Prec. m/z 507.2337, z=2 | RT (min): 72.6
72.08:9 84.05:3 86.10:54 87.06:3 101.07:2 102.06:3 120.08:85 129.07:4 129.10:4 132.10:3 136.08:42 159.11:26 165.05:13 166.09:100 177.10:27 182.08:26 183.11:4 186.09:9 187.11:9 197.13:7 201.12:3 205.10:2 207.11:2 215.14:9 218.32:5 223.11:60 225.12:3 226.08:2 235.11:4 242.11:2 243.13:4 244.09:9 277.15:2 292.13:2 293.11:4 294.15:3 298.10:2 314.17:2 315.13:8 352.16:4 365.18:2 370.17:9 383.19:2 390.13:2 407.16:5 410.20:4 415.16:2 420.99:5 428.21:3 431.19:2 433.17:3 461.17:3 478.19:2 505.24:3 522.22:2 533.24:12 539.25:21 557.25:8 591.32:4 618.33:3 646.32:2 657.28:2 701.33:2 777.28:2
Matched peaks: [(166.09, "y1"), (120.08, "imm(F)"), (223.11, "y2"), (86.10, "imm(L/I)"), (136.08, "imm(Y)"), (539.25, "b5-H2O"), (215.14, "a2"), (186.09, "int. AN"), (244.09, "int. NE"), (557.25, "b5"), (315.13, "int. ANE"), (407.16, "int. NEY"), (410.20, "b4-H2O"), (235.11, "int. YA"), (293.11, "int. EY"), (243.13, "b2"), (129.07, "int. AG"), (102.06, "a1"), (87.06, "imm(N)"), (294.15, "y3"), (428.21, "b4"), (84.05, "imm(E-H2O)"), (225.12, "b2-H2O"), (205.10, "y2-H2O"), (292.13, "int. YAG"), (314.17, "b3"), (478.19, "int. ANEY"), (101.07, "int. AG-CO"), (207.11, "int. YA-CO"), (226.08, "int. NE-H2O")]
Best match: ELANEYAGF
Confidence: 99%
Also possible: -
PTMs: none
Molecular formula: C46H64N10O16
Monoisotopic mass: 1012.4502 Da
Bond coverage: 7 of 8
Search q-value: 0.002
Source protein: Anaphase-promoting complex subunit 1 (ANAPC1, Q9H1A4)
Protein's organism: Homo sapiens

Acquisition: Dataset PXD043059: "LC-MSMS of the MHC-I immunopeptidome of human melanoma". The sample under study is from Homo sapiens. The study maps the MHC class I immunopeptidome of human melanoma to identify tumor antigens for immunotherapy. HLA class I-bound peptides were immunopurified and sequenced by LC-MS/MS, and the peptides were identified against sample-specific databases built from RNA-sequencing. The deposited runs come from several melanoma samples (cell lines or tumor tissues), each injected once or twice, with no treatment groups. Conditions of this sample: extract: MHC class I immunoprecipitated peptides. The workflow contained no protease digestion step. What were the spectra measured on? orbitrap.